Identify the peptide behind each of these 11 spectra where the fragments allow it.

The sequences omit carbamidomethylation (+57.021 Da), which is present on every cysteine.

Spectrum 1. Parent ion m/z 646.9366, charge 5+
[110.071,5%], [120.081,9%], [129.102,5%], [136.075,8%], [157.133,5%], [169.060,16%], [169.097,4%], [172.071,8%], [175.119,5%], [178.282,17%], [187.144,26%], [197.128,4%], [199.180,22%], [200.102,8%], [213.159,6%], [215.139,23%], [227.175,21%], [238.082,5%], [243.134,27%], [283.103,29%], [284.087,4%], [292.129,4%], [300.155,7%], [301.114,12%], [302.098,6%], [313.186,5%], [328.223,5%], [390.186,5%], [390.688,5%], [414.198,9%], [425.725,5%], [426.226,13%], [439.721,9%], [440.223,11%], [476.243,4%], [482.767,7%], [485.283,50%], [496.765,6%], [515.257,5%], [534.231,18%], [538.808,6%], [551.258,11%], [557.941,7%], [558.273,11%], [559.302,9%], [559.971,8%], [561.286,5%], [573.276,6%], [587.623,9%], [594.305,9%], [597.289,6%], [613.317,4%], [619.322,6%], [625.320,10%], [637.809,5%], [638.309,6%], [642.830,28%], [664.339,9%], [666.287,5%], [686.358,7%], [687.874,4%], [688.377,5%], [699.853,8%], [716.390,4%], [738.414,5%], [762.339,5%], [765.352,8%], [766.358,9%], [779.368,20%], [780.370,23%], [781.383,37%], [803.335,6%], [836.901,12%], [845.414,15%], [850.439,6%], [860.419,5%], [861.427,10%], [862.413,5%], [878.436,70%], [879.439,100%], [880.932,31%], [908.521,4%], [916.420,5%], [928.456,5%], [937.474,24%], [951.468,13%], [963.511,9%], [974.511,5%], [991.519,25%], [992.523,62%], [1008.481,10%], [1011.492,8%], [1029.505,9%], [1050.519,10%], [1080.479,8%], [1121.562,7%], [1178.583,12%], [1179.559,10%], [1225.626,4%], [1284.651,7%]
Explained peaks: y(13)++ = 781.383, y(15)++ = 880.932, y(11)++ = 642.830, y(16)++ = 937.474, a(2) = 199.180, b(2) = 227.175, y(14)++ = 845.414, y(8) = 951.468, y(14)-NH3++ = 836.901, y(16)+++ = 625.320, b(9) = 1029.505, y(15)+++ = 587.623, y(10)++ = 594.305, b(9)-H2O = 1011.492, y(12)++ = 699.853, immonium Y = 136.075, y(11) = 1284.651, y(6) = 686.358, y(5) = 573.276, internal ITI = 328.223, y(1) = 175.119, immonium H = 110.071, internal LAQ = 313.186, b(8) = 928.456, b(11)-H2O = 1225.626, y(8)++ = 476.243
Candidate: LIIGQQCDTITILAQYNPHVHQLSSHSR isolated at M+1
Assignment confidence: firm
Molecular formula: C140H225N43O43S; Cleavages seen: 14 of 27; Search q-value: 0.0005; Precursor neutral mass: 3229.647 Da (M+1 peak)

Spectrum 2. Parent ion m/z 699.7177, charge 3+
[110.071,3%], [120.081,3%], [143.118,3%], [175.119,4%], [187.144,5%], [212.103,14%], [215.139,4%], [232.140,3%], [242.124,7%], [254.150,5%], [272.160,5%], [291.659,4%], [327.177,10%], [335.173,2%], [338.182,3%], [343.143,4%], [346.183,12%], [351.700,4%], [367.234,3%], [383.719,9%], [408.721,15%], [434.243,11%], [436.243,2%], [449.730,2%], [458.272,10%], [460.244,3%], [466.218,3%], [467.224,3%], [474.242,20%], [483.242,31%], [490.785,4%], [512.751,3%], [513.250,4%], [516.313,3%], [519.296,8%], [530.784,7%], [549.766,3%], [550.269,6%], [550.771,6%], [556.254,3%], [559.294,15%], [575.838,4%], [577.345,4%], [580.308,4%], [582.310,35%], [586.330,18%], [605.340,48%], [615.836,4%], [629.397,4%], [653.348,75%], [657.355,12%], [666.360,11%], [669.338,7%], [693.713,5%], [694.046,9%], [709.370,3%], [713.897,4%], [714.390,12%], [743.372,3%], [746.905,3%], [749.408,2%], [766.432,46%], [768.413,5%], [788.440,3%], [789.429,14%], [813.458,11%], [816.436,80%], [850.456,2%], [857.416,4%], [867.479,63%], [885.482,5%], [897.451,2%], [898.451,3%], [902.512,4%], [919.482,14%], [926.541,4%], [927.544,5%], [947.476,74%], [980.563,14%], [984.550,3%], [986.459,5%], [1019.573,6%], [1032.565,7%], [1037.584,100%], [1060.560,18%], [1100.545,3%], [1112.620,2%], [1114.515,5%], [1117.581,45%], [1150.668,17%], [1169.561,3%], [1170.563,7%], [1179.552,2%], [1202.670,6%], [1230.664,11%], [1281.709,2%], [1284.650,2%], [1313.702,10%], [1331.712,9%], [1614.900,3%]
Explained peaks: nothing assigned
Candidate: no peptide assigned
Precursor neutral mass: 2096.131 Da

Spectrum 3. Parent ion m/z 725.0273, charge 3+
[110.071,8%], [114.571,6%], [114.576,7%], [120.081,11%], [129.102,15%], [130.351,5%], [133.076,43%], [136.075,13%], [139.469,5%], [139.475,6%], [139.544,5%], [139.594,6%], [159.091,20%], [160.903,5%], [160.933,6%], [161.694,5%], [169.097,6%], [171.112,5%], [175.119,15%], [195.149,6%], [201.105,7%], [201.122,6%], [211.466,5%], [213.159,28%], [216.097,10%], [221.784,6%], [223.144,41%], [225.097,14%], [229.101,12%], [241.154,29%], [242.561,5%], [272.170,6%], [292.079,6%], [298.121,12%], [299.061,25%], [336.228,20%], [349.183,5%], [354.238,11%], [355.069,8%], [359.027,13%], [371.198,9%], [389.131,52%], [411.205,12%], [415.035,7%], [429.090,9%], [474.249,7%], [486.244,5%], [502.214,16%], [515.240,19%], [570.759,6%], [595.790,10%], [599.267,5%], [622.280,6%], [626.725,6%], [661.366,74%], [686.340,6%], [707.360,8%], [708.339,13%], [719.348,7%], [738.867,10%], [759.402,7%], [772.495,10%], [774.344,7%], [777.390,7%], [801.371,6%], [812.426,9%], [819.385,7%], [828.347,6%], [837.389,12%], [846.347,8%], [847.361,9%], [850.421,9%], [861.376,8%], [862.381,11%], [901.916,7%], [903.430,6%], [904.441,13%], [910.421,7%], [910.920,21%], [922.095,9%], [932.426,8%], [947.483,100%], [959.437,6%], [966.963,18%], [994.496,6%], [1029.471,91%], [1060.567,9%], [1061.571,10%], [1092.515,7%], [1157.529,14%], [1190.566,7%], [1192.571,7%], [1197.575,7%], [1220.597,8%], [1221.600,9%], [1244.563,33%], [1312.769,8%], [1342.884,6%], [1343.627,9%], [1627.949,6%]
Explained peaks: y(10) = 1029.471, b(2)-H2O = 223.144, y(12) = 1244.563, b(2) = 241.154, a(2) = 213.159, b(3)-H2O = 336.228, y(10)++ = 515.240, y(19)++ = 966.963, y(1) = 175.119, y(11) = 1157.529, b(18)-NH3++ = 904.441, b(3) = 354.238, immonium F = 120.081, b(8)-H2O = 812.426, y(13) = 1343.627, y(8) = 861.376, y(9) = 932.426, immonium H = 110.071, y(7) = 774.344, parent-NH3+++ = 719.348, y(18)++ = 910.421, b(7) = 759.402, y(11)-NH3++ = 570.759, y(4) = 486.244, y(3) = 349.183
Candidate: (+26)-LTIFGNSAVSQPASSSNHSSR
Assignment confidence: good
Precursor mass error: +1.9 ppm; Cleavages seen: 13 of 20; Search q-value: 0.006; Precursor neutral mass: 2172.060 Da

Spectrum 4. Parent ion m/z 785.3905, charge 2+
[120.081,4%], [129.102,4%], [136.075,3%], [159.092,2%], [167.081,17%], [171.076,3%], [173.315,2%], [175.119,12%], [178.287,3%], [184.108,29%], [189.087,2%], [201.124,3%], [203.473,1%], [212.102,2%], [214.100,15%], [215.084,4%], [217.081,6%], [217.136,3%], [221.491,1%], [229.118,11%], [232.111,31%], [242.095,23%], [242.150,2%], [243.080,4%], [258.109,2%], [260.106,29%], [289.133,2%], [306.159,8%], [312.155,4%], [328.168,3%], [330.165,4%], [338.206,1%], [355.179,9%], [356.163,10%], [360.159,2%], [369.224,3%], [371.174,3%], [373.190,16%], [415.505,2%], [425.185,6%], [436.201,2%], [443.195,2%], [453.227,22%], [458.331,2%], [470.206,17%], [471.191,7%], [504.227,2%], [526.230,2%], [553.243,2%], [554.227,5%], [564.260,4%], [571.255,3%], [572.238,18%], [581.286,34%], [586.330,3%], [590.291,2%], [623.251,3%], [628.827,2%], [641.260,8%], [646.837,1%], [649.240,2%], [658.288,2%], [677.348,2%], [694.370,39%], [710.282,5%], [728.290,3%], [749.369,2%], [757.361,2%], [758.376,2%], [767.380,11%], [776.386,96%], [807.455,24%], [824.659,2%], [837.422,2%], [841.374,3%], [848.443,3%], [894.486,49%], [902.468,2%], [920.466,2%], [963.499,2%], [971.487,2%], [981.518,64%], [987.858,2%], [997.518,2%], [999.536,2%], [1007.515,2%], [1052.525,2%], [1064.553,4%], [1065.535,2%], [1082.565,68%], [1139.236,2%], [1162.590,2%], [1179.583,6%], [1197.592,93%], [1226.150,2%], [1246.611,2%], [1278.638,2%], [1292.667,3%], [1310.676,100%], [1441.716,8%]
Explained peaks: y(11) = 1310.676, parent-H2O++ = 776.386, y(10) = 1197.592, y(9) = 1082.565, y(8) = 981.518, y(7) = 894.486, y(5) = 694.370, y(4) = 581.286, a(2) = 232.111, b(2) = 260.106, y(6) = 807.455, b(2)-H2O = 242.095, y(3) = 453.227, b(5)-NH3 = 572.238, b(4)-H2O = 470.206, b(3) = 373.190, y(1) = 175.119, internal LD = 229.118, b(3)-NH3 = 356.163, b(3)-H2O = 355.179, y(12) = 1441.716, y(2) = 306.159, b(4)-NH3 = 471.191, internal DT = 217.081, y(10)-H2O = 1179.583, b(2)-NH3 = 243.080, internal LDT-H2O = 312.155, internal LDT = 330.165, y(9)-H2O = 1064.553, immonium F = 120.081, y(4)-NH3 = 564.260, internal SL = 201.124, b(5)-H2O = 571.255, y(11)-H2O = 1292.667, internal TS-H2O = 171.076, internal LQ = 242.150, y(5)-NH3 = 677.348, b(9)-H2O = 971.487, y(3)-NH3 = 436.201, y(8)-H2O = 963.499, y(2)-NH3 = 289.133, y(10)-H2O++ = 590.291, b(11)-H2O = 1246.611, y(9)-NH3 = 1065.535, internal TS = 189.087, internal MLD = 360.159, b(6)-H2O = 658.288, y(11)-H2O++ = 646.837
Candidate: QMLDTSSLLQFMR
Assignment confidence: firm
Molecular formula: C67H112N18O21S2; Precursor mass error: -1.7 ppm; Cleavages seen: 12 of 12; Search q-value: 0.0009; Precursor neutral mass: 1568.766 Da

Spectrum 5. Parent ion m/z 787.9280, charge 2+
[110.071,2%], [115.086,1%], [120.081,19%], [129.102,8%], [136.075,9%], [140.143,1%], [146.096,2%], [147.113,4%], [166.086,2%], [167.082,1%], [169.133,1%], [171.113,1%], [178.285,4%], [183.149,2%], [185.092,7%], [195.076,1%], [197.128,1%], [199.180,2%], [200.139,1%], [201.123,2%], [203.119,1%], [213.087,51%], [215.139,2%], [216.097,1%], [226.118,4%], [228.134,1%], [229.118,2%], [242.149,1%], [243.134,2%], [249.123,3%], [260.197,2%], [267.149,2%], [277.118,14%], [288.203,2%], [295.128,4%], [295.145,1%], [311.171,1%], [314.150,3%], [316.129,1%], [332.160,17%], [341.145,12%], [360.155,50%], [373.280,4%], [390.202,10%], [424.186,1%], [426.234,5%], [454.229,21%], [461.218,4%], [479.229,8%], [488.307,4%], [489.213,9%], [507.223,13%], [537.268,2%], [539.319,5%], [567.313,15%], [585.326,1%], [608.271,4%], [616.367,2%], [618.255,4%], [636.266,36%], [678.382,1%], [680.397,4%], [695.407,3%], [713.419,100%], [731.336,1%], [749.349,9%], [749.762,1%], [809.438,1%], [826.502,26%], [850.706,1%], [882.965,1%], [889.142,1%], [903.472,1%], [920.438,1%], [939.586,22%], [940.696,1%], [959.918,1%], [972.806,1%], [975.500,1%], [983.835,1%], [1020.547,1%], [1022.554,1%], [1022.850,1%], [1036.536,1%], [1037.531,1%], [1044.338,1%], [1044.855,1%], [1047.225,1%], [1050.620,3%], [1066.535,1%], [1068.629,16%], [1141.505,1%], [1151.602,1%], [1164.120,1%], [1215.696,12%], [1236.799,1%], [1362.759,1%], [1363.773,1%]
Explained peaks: y(6) = 713.419, b(2) = 213.087, b(3) = 360.155, b(5) = 636.266, y(7) = 826.502, y(8) = 939.586, internal IPQD = 454.229, immonium F = 120.081, a(3) = 332.160, y(9) = 1068.629, internal PQDLI = 567.313, internal FE = 277.118, b(4) = 507.223, internal PQD = 341.145, y(10) = 1215.696, internal FEL = 390.202, b(6) = 749.349, b(4)-H2O = 489.213, y(1)-H2O = 129.102, a(4) = 479.229, a(2) = 185.092, internal PQ = 226.118, b(5)-H2O = 618.255, y(4) = 488.307, y(1) = 147.113, a(5) = 608.271, y(3) = 373.280, y(9)-H2O = 1050.620, y(6)-H2O = 695.407, internal FE-CO = 249.123, internal EL = 243.134, y(2) = 260.197, internal EL-CO = 215.139, internal FF-CO = 267.149, y(5) = 616.367, internal DL-CO = 201.123, internal FFEL = 537.268, internal DL = 229.118, y(11) isotope = 1363.773, y(11) = 1362.759, internal FF = 295.145, b(2)-H2O = 195.076, internal FFE = 424.186, b(6)-H2O = 731.336
Candidate: (+26)-EGFFELIPQDLIK
Assignment confidence: good
Precursor mass error: +1.4 ppm; Cleavages seen: 11 of 12; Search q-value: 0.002; Precursor neutral mass: 1573.841 Da

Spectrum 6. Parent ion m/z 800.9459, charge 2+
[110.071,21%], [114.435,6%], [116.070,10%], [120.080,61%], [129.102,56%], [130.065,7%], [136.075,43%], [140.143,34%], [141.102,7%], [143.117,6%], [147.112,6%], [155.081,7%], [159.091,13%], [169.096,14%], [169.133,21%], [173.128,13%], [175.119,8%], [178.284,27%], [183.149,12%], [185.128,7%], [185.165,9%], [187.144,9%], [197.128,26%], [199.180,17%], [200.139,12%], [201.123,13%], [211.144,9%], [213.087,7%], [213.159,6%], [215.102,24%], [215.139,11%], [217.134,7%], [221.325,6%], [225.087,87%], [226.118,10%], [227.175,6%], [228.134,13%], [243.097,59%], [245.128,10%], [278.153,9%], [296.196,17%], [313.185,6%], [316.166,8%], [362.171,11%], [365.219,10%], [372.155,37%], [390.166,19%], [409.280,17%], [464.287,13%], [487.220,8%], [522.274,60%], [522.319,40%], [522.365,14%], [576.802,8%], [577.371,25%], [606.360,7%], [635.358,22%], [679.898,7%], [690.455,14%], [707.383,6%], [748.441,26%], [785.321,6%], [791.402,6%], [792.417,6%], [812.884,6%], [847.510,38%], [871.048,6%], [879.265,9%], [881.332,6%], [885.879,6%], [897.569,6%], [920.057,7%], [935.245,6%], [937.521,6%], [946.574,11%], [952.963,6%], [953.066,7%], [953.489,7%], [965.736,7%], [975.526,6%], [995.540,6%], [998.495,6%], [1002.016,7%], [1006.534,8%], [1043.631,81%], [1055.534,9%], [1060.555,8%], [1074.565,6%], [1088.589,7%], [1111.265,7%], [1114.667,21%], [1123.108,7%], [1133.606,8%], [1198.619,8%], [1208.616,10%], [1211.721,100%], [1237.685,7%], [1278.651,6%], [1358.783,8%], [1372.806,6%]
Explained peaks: y(11) = 1211.721, b(2)-H2O = 225.087, y(9) = 1043.631, immonium F = 120.080, y(4) = 522.274, b(2) = 243.097, y(1)-H2O = 129.102, y(9)++ = 522.319, y(7) = 847.510, b(3)-H2O = 372.155, y(6) = 748.441, internal PV = 197.128, internal PAPVVI = 577.371, a(2) = 215.102, y(5) = 635.358, internal PV-CO = 169.133, y(10) = 1114.667, b(3) = 390.166, internal IL-CO = 199.180, internal PVVI = 409.280, internal PVV = 296.196, internal PA = 169.096, internal PVVIL = 522.365, internal PAPVV = 464.287, internal LP-CO = 183.149, a(3) = 362.171, y(8) = 946.574, internal PAPV = 365.219, internal FP = 245.128, internal LP = 211.144, internal VI-CO = 185.165, y(2) = 278.153, b(4) = 487.220, y(12) = 1358.783, internal FPA = 316.166, internal PA-CO = 141.102, internal FP-CO = 217.134, y(12)++ = 679.898, y(11)++ = 606.360, y(1) = 147.112, internal VI = 213.159, internal IL = 227.175
Candidate: (+26)-ESFPAPVVILPFMK
Assignment confidence: good
Precursor mass error: +2.4 ppm; Cleavages seen: 11 of 13; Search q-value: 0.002; Precursor neutral mass: 1599.877 Da

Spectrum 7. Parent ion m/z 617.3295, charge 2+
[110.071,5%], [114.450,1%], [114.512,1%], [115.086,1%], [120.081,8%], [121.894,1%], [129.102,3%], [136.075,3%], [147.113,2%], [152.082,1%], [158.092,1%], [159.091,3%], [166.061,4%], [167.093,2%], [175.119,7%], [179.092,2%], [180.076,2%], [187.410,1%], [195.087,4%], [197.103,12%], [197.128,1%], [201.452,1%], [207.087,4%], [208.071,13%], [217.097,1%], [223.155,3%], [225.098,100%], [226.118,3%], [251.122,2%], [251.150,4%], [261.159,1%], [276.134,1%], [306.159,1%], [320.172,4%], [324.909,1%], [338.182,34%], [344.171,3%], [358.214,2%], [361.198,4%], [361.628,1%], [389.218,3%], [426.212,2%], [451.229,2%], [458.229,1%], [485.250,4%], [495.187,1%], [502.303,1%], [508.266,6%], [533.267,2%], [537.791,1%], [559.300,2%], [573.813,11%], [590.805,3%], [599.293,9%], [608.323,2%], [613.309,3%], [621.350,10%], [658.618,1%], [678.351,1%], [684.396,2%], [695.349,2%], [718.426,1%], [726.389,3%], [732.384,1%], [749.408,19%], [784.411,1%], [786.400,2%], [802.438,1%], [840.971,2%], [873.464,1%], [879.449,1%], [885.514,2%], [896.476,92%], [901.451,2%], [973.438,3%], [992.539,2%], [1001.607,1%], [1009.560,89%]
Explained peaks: b(2) = 225.098, y(6) = 896.476, y(7) = 1009.560, b(3) = 338.182, y(5) = 749.408, a(2) = 197.103, y(8)++ = 573.813, y(4) = 621.350, immonium F = 120.081, y(1) = 175.119, y(3) = 508.266, immonium H = 110.071, y(2) = 361.198, b(2)-H2O = 207.087, b(4) = 485.250, b(3)-H2O = 320.172, internal HI = 251.150, internal IFQ = 389.218, b(5) = 613.309, b(6) = 726.389, y(2)-NH3 = 344.171, internal HI-CO = 223.155, immonium W = 159.091, parent-H2O++ = 608.323, y(7)-NH3 = 992.539, internal IF = 261.159, y(1)-NH3 = 158.092, b(7) = 873.464, internal FQ = 276.134, y(5)-NH3 = 732.384, y(6)-NH3 = 879.449, internal IFQL = 502.303
Candidate: SHIFQLFWR
Assignment confidence: firm
Molecular formula: C61H84N16O12; Precursor mass error: -0.8 ppm; Cleavages seen: 8 of 8; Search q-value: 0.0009; Precursor neutral mass: 1232.644 Da

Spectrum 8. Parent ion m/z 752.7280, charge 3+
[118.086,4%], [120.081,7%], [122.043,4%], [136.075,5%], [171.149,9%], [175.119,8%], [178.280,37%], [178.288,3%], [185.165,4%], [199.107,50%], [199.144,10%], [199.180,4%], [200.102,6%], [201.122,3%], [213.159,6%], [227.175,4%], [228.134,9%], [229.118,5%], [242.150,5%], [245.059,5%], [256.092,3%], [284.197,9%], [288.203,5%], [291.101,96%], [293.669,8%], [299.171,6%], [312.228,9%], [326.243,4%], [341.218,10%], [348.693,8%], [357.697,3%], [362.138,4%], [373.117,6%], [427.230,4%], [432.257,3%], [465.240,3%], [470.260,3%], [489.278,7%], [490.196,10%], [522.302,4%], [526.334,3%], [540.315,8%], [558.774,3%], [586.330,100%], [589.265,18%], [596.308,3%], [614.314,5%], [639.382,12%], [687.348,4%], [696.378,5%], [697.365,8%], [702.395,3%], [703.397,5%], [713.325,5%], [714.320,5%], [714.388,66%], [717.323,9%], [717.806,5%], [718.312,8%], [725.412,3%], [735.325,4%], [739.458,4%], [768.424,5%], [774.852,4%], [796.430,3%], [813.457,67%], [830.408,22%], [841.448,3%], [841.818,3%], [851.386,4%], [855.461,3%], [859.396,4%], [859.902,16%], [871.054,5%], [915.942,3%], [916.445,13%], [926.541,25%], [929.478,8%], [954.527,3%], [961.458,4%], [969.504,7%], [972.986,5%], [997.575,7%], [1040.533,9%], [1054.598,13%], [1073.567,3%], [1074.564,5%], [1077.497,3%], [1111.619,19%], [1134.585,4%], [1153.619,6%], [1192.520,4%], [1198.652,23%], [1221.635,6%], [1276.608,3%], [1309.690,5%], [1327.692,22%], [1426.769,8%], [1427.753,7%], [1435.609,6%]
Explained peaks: y(15)++ = 859.902, y(16)++ = 916.445, b(2) = 199.144, b(3) = 312.228, a(2) = 171.149, y(1) = 175.119, y(12)++ = 718.312, immonium F = 120.081, y(12) = 1435.609, y(17)++ = 972.986, y(2) = 288.203, y(13)++ = 774.852, y(4) = 522.302, y(15)-NH3++ = 851.386, y(8) = 961.458
Candidate: VVLLLGLLN(deam)EDDACHASFLR
Assignment confidence: tentative
Precursor neutral mass: 2255.162 Da

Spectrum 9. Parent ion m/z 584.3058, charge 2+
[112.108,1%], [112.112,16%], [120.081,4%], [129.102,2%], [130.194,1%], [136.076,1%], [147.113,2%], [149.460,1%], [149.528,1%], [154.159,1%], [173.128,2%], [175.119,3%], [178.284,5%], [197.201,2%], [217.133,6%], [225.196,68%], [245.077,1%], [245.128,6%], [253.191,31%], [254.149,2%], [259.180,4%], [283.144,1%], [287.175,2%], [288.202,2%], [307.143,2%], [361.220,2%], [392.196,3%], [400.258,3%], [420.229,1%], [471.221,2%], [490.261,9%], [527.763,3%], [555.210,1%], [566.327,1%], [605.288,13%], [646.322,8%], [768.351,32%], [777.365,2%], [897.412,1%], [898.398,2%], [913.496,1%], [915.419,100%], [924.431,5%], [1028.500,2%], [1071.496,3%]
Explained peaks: y(7) = 915.419, a(2) = 225.196, y(6) = 768.351, b(2) = 253.191, a(1) = 112.112, y(5) = 605.288, y(4) = 490.261, immonium F = 120.081, b(3) = 400.258, y(1) = 175.119, y(8) = 1028.500, y(3) = 361.220, y(7)-NH3 = 898.398, y(7)-H2O = 897.412, internal FYDE = 555.210, internal DE = 245.077, immonium Y = 136.076
Candidate: (+26)-LLFYDEVSR
Assignment confidence: fair
Precursor neutral mass: 1166.597 Da

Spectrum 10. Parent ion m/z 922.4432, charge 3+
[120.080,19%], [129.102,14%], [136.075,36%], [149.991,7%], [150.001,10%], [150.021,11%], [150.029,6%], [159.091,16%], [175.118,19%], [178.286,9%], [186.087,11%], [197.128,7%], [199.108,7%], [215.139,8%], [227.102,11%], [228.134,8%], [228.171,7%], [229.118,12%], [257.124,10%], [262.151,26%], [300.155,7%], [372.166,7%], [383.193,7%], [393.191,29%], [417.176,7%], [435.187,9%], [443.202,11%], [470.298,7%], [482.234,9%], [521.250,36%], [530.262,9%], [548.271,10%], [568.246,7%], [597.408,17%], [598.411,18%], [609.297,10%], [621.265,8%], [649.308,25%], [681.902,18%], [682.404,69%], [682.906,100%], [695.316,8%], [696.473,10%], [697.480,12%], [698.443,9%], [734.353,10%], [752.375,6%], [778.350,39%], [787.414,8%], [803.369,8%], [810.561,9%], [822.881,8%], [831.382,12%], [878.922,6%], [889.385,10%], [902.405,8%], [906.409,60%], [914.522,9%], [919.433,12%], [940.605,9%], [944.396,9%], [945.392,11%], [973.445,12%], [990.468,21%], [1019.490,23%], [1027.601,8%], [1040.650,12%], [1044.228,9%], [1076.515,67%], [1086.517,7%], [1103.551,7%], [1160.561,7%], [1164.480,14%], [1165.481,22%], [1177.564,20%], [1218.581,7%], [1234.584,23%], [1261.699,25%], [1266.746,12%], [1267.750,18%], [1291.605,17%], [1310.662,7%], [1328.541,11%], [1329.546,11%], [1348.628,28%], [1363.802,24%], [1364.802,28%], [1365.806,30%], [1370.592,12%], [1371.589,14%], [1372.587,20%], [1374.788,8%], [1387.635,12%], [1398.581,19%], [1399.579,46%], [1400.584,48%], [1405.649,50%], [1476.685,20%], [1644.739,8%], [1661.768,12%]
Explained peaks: y(9) = 1076.515, y(7) = 906.409, y(14) = 1405.649, y(6) = 778.350, y(4) = 521.250, y(3) = 393.191, y(13) = 1348.628, y(2) = 262.151, y(5) = 649.308, y(8) = 1019.490, y(11) = 1234.584, b(9) = 990.468, y(15) = 1476.685, y(10) = 1177.564, y(1) = 175.118, immonium F = 120.080, y(12) = 1291.605, immonium W = 159.091, b(2) = 229.118, b(9)-NH3 = 973.445, y(18) = 1661.768, y(14)-H2O = 1387.635, y(18)++ = 831.382, b(8) = 919.433, internal AWNA = 443.202, internal NA = 186.087, internal QQ = 257.124, b(6) = 734.353, b(5) = 548.271, y(7)-NH3 = 889.385, b(5)-H2O = 530.262, internal DFTA = 435.187, y(18)-NH3 = 1644.739, b(8)-NH3 = 902.405, internal IGG = 228.134, b(10) = 1103.551, b(10)-NH3 = 1086.517, internal AWN = 372.166, y(19)-H2O++ = 878.922
Candidate: LDFTAWNAAIGGAAGGGGTGLQEQQMSR isolated at M+1
Assignment confidence: firm
Molecular formula: C117H182N36O40S; Cleavages seen: 21 of 27; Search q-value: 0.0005; Precursor neutral mass: 2764.308 Da (M+1 peak)

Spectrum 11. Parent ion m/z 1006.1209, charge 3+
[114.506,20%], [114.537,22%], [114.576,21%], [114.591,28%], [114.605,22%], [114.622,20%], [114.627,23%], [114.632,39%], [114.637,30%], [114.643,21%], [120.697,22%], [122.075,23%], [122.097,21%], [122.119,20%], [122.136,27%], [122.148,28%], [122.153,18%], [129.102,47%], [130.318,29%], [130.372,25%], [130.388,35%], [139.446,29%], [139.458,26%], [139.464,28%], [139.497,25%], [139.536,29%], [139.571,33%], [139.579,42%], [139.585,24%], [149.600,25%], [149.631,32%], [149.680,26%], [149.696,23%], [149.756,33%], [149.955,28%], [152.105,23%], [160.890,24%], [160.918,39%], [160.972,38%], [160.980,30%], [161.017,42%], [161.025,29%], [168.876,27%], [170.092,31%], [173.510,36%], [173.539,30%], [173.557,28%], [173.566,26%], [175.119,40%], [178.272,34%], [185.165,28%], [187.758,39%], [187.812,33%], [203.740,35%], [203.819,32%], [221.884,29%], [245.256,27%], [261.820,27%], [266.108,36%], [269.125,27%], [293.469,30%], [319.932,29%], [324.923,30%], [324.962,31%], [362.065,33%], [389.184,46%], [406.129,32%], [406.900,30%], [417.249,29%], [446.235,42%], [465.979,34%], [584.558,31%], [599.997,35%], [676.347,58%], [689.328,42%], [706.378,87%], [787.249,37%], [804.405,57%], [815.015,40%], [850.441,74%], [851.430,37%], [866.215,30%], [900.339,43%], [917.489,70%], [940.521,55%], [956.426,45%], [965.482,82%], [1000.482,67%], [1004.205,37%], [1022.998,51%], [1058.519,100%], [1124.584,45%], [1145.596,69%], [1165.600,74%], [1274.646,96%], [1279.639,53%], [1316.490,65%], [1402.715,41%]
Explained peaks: y(18)++ = 1058.519, y(10) = 1274.646, y(14)++ = 850.441, y(7) = 917.489, y(9) = 1145.596, b(11) = 1316.490, y(5) = 676.347, y(6) = 804.405, y(17)++ = 1022.998, b(7) = 900.339, y(1) = 175.119, b(6) = 787.249, y(3) = 417.249
Candidate: NMCDEHIASEEPAEKEDLLQQMLER isolated at M+1
Assignment confidence: firm
Molecular formula: C123H199N35O47S3; Cleavages seen: 11 of 24; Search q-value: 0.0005; Precursor neutral mass: 3015.341 Da (M+1 peak)

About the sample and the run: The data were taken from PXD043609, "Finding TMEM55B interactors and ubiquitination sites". Biological source: Homo sapiens. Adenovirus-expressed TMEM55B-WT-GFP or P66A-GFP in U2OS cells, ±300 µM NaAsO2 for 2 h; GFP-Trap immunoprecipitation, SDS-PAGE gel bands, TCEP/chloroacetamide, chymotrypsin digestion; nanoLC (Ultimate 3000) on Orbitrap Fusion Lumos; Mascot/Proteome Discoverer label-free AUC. The sample: strain: U2OS; material: cells; genotype: overexpression of TMEM55B-GFP; extract: GFP immunoprecipitation, gel bands. Spectra were acquired by HCD fragmentation; the instrument was Orbitrap Fusion Lumos.